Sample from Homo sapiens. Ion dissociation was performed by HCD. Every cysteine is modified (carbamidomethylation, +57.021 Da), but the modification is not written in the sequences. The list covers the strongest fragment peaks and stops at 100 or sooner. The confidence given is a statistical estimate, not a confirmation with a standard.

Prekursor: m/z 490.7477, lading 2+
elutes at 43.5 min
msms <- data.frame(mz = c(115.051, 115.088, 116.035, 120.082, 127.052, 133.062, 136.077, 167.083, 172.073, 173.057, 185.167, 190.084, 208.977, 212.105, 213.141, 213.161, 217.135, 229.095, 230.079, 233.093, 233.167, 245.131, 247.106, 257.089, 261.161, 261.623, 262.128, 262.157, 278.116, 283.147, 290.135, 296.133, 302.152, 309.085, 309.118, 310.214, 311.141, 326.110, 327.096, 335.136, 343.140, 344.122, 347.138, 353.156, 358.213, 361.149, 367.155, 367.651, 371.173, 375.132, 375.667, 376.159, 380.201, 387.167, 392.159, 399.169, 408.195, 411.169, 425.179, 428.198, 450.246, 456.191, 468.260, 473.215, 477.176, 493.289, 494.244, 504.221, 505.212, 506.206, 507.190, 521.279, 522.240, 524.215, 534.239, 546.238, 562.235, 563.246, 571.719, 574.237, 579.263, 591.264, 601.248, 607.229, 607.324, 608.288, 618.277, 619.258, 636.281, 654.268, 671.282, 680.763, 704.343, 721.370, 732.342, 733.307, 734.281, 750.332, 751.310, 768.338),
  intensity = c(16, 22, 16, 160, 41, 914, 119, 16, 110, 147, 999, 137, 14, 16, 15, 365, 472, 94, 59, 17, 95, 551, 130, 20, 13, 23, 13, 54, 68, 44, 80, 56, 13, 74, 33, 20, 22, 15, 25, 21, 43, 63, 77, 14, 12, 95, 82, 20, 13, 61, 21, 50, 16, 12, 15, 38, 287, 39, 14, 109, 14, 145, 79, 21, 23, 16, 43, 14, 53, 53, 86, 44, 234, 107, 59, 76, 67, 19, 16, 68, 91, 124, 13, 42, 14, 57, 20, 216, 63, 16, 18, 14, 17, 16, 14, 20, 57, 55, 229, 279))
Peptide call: IVPFYNGGN [99%]
Modified residues: none
Theoretical neutral mass: 979.4763 Da
Intensity explained: 69%
Bond coverage: 7 of 8
Organism: Homo sapiens
Observed mass: 979.481 Da
Order taken from the database: I1-V2
Peak labels: 185.167 = a2, 133.062 = y1, 245.131 = internal PF, 217.135 = internal PF-CO, 213.161 = b2, 408.195 = internal PFY, 768.338 = y7, 522.240 = internal PFYN, 751.310 = y7-NH3, 120.082 = immonium F, 173.057 = y2-NH3, 190.084 = y2, 247.106 = y3, 136.077 = immonium Y, 172.073 = y2-H2O, 524.215 = y5, 361.149 = y4, 229.095 = y3-H2O, 579.263 = internal PFYNG, 507.190 = y5-NH3, 278.116 = internal YN, 636.281 = internal PFYNGG, 344.122 = y4-NH3, 230.079 = y3-NH3, 283.147 = internal FY-CO, 343.140 = y4-H2O, 311.141 = internal FY, 335.136 = internal YNG, 310.214 = b3, 671.282 = y6, 115.051 = y1-H2O, 116.035 = y1-NH3, 392.159 = internal YNGG